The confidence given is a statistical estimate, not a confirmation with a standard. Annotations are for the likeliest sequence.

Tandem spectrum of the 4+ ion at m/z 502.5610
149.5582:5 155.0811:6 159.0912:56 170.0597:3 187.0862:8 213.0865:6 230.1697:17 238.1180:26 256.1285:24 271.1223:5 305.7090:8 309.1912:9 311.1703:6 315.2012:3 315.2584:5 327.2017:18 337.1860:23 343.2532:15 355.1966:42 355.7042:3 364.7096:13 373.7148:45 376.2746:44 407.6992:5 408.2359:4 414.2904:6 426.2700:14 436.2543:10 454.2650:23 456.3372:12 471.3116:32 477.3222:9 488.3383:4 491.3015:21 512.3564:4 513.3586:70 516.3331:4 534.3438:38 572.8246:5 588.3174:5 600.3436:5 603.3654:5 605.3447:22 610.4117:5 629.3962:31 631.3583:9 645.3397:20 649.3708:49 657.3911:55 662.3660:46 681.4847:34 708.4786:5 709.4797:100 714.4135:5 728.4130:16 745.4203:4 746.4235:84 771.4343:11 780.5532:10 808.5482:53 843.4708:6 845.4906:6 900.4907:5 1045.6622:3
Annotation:
155.0811,internal GP
213.0865,internal PN(deam)
230.1697,intact tag
238.1180,internal PGT-H2O
256.1285,internal PGT
315.2584,a1
343.2532,b1
355.1966,internal VPGT
364.7096,y5-H2O^2
373.7148,y5^2
376.2746,y1
454.2650,internal PGTVV
456.3372,b2
477.3222,y2
513.3586,b3
516.3331,y3-H2O
534.3438,y3
600.3436,y10^2
610.4117,b4
631.3583,y4-H2O
649.3708,y4
681.4847,a5
709.4797,b5
728.4130,y5-H2O
746.4235,y5
780.5532,a6
808.5482,b6
845.4906,y6
1045.6622,b9-H2O
Best match: (tmt)-LLGPVVPGTVVPN(deam)GTK(tmt)
Confidence in the match: 99%
Close rivals: none found
Calculated monoisotopic mass: 2006.2182 Da; Error: -1.6 ppm; Share of listed intensity explained: 62%; Backbone bonds with an ion: 12 of 15; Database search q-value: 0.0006; Source protein: 2-methylcitrate dehydratase-like protein (CTHT_0013170, G0S1D1); Protein positions: 129-144; Protein's organism: Chaetomium thermophilum; Order not shown by the fragments: P7-V10

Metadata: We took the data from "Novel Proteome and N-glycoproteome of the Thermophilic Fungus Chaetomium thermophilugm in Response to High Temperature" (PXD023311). The biological source of the sample is Thermochaetoides thermophila. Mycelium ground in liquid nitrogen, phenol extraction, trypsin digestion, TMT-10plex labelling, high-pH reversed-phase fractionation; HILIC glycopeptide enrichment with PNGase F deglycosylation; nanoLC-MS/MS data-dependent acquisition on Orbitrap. Sample conditions: strain: CGMCC 3.17990; material: mycelium; medium: CCM medium; time: 3 days growth; temperature: 30, 50 and 55 °C mixed in one TMT set; fraction: 18. The protein sample was treated with trypsin for digestion. MS2 spectra: HCD, acquired on Q Exactive Plus.